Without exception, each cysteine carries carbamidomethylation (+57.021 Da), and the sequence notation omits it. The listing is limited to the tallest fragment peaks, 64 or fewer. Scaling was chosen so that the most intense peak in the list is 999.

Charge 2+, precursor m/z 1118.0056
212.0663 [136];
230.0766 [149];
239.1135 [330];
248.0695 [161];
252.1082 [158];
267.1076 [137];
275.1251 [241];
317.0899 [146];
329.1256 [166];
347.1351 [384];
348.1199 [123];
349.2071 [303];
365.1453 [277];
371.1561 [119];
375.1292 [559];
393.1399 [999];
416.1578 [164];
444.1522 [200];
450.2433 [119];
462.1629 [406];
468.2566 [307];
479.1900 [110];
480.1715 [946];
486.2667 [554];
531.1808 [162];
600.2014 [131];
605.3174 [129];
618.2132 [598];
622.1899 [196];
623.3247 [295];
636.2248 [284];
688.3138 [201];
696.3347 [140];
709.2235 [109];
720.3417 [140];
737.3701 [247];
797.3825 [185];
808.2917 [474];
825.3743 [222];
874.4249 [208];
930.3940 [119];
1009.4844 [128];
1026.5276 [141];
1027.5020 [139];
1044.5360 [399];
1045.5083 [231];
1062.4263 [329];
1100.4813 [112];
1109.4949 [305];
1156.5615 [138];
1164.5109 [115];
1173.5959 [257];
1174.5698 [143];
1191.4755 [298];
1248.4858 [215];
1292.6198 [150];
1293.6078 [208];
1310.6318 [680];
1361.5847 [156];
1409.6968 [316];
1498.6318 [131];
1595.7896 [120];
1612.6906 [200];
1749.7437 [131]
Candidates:
  [Formyl]-NSYSCSVVHEGLHNHHTTK [90%]
Calculated monoisotopic mass: 2233.9923 Da
Bonds covered: 14 of 18
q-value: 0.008
Order taken from the database: N1-S2, S6-V7, T17-K19
Fragment annotation:
- 349.2071: y3
- 486.2667: y4
- 623.3247: y5
- 737.3701: y6
- 874.4249: y7
- 1044.5360: y9
- 1310.6318: y11
- 1409.6968: y12
- 1595.7896: y14
- 230.0766: b2
- 393.1399: b3
- 480.1715: b4
- 1062.4263: b9
- 1191.4755: b10
- 1248.4858: b11
- 1361.5847: b12
- 1498.6318: b13
- 1612.6906: b14
- 1749.7437: b15
- 468.2566: y4-H2O
- 605.3174: y5-H2O
- 720.3417: y6-NH3
- 1026.5276: y9-H2O
- 1027.5020: y9-NH3
- 1156.5615: y10-NH3
- 1292.6198: y11-H2O
- 1293.6078: y11-NH3
- 212.0663: b2-H2O
- 375.1292: b3-H2O
- 462.1629: b4-H2O
- 622.1899: b5-H2O
- 709.2235: b6-H2O
- 808.2917: b7-H2O
- 365.1453: a3
- 1109.4949: precursor-NH3^2
- 239.1135: HT internal
- 248.0695: SC internal
- 252.1082: HN internal
- 267.1076: HE internal
- 275.1251: HH internal
- 329.1256: CSV-H2O internal
- 347.1351: CSV internal

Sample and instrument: Taxon: Homo sapiens. Conditions of this sample: strain: MCF-7; material: nuclear extract; extract: immunoprecipitate. Protein digestion was performed with trypsin. For these measurements the instrument was Q Exactive and fragmentation was done by HCD.